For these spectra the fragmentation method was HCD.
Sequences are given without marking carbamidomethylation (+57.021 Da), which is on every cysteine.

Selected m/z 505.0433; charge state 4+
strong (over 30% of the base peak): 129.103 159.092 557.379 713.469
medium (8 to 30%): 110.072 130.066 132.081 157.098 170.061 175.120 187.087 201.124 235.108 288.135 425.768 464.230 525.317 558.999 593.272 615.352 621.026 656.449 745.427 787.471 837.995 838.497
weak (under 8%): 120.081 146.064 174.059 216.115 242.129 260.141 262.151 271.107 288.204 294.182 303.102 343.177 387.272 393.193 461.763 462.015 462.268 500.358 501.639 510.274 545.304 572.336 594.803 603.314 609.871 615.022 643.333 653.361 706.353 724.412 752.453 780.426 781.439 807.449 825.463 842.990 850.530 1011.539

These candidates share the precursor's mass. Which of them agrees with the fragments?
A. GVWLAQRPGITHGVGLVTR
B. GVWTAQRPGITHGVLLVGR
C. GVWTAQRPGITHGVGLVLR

Select C (GVWTAQRPGITHGVGLVLR).

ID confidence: firm
Peak annotations:
- a_2, 129.10
- immonium W, 159.09
- y_7, 713.47
- y_5, 557.38
- y_17^3, 621.03
- y_16^3, 559.00
- b_2, 157.10
- y_15^2, 787.47
- y_8^2, 425.77
- y_6, 656.45
- immonium H, 110.07
- y_1, 175.12
- y_15^3, 525.32
- y_16^2+i, 838.50
- y_16^2, 838.00
- internal WT, 288.14
- y_3, 387.27
- y_8, 850.53
- y_4, 500.36
- y_12^2, 609.87
- internal WT-CO, 260.14
- y_14^3, 501.64
- y_2, 288.20
- b_18^3, 615.02
- b_3, 343.18